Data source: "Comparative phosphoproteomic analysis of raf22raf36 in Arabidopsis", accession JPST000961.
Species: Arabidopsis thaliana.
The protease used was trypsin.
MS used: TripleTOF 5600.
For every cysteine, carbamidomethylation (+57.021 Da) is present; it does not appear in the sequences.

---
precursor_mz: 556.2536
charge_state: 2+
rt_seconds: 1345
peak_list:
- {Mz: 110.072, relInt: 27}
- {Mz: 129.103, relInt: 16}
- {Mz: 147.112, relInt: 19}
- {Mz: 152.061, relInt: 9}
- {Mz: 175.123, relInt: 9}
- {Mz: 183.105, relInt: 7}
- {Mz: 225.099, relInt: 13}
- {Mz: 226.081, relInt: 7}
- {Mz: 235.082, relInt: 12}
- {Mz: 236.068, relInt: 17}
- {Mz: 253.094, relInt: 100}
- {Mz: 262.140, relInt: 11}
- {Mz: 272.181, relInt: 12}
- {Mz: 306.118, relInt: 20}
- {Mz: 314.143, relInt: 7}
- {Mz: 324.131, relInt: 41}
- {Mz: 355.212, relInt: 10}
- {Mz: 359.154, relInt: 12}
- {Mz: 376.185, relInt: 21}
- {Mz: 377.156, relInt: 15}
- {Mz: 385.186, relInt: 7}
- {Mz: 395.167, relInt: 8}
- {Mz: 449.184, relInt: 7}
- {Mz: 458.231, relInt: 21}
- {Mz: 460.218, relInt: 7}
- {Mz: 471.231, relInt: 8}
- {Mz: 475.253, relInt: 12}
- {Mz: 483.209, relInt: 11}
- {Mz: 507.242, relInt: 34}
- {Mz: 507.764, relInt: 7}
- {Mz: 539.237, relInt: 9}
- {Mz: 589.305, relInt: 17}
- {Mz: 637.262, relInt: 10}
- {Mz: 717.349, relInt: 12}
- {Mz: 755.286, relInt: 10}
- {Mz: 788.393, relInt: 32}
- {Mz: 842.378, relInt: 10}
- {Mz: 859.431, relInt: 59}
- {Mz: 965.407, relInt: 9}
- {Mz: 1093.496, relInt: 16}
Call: DHAAQNVNDK (0.90)
Modified residues: none; Chemical formula: C44H70N16O18; Precursor mass error: -11.5 ppm; Intensity explained: 70%; Bond coverage: 7 of 9; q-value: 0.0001; Precursor neutral mass: 1110.493 Da; Order not fixed by the main ion series: D1-H2, Q5-N6
Fragment ions: {"Imm-H": 110.072, "y(1)-H2O": 129.103, "y(1)": 147.112, "a(2)": 225.099, "b(2)-H2O": 235.082, "b(2)": 253.094, "y(2)": 262.140, "b(3)-H2O": 306.118, "b(3)": 324.131, "y(3)-NH3": 359.154, "y(3)": 376.185, "b(4)-H2O": 377.156, "int AAQN": 385.186, "b(4)": 395.167, "y(4)-NH3": 458.231, "y(4)": 475.253, "b(9)++": 483.209, "b(6)": 637.262, "y(6)": 717.349, "y(7)": 788.393, "y(8)": 859.431, "b(9)": 965.407}